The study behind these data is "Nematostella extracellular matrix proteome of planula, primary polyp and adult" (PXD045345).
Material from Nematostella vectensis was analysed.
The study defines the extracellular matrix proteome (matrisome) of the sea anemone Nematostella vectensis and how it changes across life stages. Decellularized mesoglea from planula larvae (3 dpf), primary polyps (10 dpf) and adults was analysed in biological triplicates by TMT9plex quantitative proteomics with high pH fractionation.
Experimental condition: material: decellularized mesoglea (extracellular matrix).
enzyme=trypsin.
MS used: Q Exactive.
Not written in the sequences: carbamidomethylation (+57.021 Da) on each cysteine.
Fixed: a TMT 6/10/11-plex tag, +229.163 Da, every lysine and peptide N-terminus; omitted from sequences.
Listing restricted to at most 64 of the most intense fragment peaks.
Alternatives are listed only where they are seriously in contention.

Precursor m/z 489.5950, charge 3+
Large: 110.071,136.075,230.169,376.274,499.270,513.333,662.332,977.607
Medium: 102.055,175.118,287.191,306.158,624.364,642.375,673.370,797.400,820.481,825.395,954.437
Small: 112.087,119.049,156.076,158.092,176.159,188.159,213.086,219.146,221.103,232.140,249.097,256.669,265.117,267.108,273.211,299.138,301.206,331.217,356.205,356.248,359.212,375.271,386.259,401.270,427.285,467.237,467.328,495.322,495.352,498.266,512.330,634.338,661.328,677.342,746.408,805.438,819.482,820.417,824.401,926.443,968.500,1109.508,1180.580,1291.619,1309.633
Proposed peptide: GPDYYEHK
Match confidence: high
Formula: C62[13C]8H101N13[15N]2O19
Error: +1.7 ppm
Intensity explained: 75%
Stretches of unproven order: P2-D3
Fragment annotation: imm E = 102.055, imm H = 110.071, imm Y = 136.075, PD internal = 213.086, cleaved tag = 230.169, EH-H2O internal = 249.097, EH internal = 267.108, b(1) = 287.191, a(2) = 356.248, y(1) = 376.274, y(2)-H2O = 495.322, b(3) = 499.270, y(2) = 513.333, y(3)-H2O = 624.364, a(4) = 634.338, y(3) = 642.375, b(4) = 662.332, a(5) = 797.400, y(4) = 805.438, b(5) = 825.395, a(6) = 926.443, b(6) = 954.437, y(5) = 968.500, y(7) = 1180.580